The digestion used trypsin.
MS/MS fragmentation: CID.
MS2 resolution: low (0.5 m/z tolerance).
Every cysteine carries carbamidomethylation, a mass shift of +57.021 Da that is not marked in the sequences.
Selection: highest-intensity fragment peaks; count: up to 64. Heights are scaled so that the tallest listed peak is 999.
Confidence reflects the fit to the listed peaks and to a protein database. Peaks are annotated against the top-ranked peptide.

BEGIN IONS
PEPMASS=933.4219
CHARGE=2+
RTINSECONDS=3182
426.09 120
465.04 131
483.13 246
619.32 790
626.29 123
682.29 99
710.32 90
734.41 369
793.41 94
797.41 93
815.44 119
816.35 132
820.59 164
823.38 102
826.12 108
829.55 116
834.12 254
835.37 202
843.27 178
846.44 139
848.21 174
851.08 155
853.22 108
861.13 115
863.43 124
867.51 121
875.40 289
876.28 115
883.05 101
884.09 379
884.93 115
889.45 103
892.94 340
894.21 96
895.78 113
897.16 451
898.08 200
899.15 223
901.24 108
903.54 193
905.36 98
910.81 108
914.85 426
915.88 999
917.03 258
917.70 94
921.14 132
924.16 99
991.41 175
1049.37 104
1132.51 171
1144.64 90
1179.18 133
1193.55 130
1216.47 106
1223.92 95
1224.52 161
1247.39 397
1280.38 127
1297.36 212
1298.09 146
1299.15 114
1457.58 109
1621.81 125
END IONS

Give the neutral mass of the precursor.
1864.829 Da, calculated as (m/z − 1.00728) × 2.

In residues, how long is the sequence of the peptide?
Residues: 16.

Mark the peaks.
y5 619.32
b11 1247.39
y6 734.41
b8 875.40
y8 991.41
b10 1132.51
y14++ 820.59
y7-NH3 846.44
y10 1193.55
y7 863.43
b8 iso1 876.28
b13 1457.58

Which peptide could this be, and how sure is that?
LLEDDSSDQEDPLYAR
Estimated probability: 99%

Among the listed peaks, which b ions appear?
b8, b10, b11 and b13.

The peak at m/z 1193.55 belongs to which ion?
m/z 1193.55, ion y10, the last 10 residues (SDQEDPLYAR), charge 1+.